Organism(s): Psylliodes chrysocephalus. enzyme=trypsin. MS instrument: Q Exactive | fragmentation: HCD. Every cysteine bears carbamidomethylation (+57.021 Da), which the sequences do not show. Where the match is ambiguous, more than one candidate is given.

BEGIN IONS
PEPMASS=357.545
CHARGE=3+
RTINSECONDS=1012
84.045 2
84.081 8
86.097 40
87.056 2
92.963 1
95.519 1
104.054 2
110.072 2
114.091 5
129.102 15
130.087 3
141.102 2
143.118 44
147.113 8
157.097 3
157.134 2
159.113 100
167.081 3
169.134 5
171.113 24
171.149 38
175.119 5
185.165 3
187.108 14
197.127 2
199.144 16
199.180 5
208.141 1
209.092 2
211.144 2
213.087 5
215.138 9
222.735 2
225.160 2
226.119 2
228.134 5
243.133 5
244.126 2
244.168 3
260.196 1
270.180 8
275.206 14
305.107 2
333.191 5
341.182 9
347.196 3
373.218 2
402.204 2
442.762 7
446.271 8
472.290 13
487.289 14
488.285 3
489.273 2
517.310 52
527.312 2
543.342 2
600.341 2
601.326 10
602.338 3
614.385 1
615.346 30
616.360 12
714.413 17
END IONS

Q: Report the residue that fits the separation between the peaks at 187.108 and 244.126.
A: The gap is 57.018, which matches glycine (G), residue mass 57.021.

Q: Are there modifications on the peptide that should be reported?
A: Modifications to report: none.

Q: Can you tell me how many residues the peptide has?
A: The peptide is 11 residues long.

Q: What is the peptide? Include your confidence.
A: SVGIVGAPDKK
Est. probability: 99%

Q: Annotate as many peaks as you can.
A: 159.113 is a2, 143.118 is internal-GI-CO, 86.097 is immonium L/I, 615.346 is y6, 171.113 is internal-GI, 714.413 is y7, 129.102 is y1-H2O, 187.108 is b2, 487.289 is y4, 275.206 is y2, 341.182 is internal-PDK, 84.081 is immonium K-NH3, 147.113 is y1, 270.180 is internal-VGI, 442.762 is y9^2+, 228.134 is internal-VGA, 213.087 is internal-PD, 157.097 is internal-VG, 130.087 is y1-NH3, 244.126 is b3, 226.119 is b3-H2O

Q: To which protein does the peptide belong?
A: Large ribosomal subunit protein eL28 (PSYICH_LOCUS15557, A0A9P0D847), residues 163 to 173.